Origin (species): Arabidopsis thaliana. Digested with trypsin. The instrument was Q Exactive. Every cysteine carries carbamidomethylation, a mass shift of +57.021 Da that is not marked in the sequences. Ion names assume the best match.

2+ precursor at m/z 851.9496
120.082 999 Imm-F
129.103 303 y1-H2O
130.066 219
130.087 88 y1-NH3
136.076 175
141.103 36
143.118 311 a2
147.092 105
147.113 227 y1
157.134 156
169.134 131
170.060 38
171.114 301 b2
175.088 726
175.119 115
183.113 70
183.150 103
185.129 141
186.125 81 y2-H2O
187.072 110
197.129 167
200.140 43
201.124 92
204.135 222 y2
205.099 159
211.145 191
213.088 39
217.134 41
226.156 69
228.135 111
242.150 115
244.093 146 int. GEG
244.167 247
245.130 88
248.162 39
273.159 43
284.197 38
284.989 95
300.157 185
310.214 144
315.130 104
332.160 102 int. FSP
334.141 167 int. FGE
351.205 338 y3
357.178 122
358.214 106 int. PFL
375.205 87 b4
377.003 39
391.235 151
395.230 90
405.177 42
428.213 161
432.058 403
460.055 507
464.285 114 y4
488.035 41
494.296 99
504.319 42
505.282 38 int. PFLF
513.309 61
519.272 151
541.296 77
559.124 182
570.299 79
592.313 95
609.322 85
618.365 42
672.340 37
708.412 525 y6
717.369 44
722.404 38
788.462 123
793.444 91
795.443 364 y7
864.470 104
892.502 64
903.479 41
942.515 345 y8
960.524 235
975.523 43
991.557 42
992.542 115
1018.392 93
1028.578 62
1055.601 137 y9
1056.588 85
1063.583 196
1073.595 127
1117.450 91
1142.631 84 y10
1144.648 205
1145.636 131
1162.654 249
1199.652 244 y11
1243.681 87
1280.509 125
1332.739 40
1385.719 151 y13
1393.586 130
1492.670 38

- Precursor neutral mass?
  The calculation (m/z − 1.00728) × 2 returns 1701.885 Da.

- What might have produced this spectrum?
  AVFGEGSLFSPFLFGK
Posterior probability: 0.99